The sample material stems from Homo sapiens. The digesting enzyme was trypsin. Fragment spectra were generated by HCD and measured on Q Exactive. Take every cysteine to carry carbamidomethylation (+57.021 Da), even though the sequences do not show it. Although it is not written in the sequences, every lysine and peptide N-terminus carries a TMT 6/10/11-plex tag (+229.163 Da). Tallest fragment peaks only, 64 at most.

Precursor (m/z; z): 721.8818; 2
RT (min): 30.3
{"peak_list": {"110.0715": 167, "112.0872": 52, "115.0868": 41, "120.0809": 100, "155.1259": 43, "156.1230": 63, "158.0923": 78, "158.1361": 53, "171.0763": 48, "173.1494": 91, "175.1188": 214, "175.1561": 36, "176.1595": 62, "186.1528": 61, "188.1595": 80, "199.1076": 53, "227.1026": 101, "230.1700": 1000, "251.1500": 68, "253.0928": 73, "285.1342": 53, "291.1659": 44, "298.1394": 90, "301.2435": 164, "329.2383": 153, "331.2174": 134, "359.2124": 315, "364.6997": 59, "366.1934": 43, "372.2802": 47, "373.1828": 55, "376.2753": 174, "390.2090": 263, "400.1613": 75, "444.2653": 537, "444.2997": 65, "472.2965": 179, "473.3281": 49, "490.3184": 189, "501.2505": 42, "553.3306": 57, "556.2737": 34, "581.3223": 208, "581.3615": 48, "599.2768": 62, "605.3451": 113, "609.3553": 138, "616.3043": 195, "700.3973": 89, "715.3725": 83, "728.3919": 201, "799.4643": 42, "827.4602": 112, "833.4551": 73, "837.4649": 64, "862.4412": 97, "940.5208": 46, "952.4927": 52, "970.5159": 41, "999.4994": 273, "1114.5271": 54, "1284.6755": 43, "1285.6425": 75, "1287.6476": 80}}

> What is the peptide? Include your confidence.
VN[Deamidated]HFVPEAGSR (secure)

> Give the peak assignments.
110.07: immonium H | 112.09: immonium R-NH3 | 120.08: immonium F | 158.09: y1-NH3 | 175.12: y1 | 199.11: internal PE-CO | 227.10: internal PE | 230.17: tag ion | 253.09: internal N[Deamidated]H | 285.13: internal HF | 298.14: internal PEA | 301.24: a1 | 329.24: b1 | 373.18: y4-NH3 | 390.21: y4 | 400.16: internal N[Deamidated]HF | 444.27: b2 | 553.33: a3 | 581.32: b3 | 599.28: y6-NH3 | 616.30: y6 | 700.40: a4 | 715.37: y7 | 728.39: b4 | 799.46: a5 | 827.46: b5 | 862.44: y8 | 999.50: y9 | 1114.53: y10